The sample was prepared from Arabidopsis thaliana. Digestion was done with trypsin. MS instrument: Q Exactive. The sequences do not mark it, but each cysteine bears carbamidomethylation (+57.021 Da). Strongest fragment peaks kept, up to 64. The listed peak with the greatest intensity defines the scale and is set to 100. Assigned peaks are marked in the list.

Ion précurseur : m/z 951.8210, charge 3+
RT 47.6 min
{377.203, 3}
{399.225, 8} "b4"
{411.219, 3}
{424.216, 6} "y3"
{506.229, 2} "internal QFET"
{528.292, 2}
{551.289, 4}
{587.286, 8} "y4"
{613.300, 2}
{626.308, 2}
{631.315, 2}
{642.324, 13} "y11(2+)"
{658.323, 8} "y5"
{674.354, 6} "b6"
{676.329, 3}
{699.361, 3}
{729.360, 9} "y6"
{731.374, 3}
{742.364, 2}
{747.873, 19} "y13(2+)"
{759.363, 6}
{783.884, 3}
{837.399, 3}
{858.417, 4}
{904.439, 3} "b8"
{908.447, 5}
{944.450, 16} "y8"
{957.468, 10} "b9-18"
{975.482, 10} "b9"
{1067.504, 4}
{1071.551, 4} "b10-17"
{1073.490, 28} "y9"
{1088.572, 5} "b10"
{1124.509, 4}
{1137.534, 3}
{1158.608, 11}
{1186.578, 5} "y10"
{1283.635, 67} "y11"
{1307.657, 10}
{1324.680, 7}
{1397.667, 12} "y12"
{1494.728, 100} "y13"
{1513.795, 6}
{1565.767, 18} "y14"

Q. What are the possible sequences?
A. DALVQFETALSLAPNPIESQAAYYNK, probability 0.99

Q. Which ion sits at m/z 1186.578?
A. Ion y10 is the peak at m/z 1186.578: the last 10 residues (IESQAAYYNK), charge 1+.

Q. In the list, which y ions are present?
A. y3, y4, y5, y6, y8, y9, y10, y11, y12, y13 and y14.

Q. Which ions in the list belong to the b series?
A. b4, b6, b8, b9 and b10.